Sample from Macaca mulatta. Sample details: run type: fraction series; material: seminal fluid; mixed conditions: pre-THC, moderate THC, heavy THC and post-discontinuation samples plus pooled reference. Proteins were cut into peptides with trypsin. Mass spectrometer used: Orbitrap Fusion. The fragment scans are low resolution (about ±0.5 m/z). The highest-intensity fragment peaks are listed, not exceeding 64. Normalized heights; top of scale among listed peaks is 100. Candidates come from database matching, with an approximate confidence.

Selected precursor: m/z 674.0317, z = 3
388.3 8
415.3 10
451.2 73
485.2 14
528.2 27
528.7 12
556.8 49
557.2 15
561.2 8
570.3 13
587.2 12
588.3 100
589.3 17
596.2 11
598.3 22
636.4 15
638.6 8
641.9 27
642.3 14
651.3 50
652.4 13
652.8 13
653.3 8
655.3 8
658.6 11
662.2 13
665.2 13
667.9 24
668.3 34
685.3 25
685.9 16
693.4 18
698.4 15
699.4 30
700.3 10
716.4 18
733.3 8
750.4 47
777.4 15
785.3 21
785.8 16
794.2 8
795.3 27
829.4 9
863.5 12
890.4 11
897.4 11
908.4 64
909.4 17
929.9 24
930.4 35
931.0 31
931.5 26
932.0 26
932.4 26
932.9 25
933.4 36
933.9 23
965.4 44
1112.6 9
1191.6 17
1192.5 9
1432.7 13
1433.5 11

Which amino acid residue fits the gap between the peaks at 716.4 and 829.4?
Observed 113.0, residue mass 113.1, matched to leucine or isoleucine (L/I).

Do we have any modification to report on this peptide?
Reportable modification: yes; a TMTpro tag on the N-terminus, carbamidomethylation on C2 and a TMTpro tag on K13.

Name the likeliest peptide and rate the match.
(+304.21)-AC(+57.02)DGSIGPELQHK(+304.21) (0.99)

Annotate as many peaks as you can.
415.3 = y(4)++, 451.2 = y(1), 528.2 = y(6)++, 556.8 = y(7)++, 570.3 = y(2)-H2O, 587.2 = b(9)-H2O++, 588.3 = y(2), 589.3 = y(2) 13C, 596.2 = b(9)++, 651.3 = b(3), 652.4 = b(3) 13C, 652.8 = b(10)++, 668.3 = prec-H2O+++, 685.3 = y(10)++, 698.4 = y(3)-H2O, 716.4 = y(3), 785.3 = b(12)++, 795.3 = b(5), 829.4 = y(4), 890.4 = b(6)-H2O, 908.4 = b(6), 909.4 = b(6) 13C, 965.4 = b(7), 1112.6 = y(7), 1191.6 = b(9), 1192.5 = b(9) 13C, 1432.7 = b(11)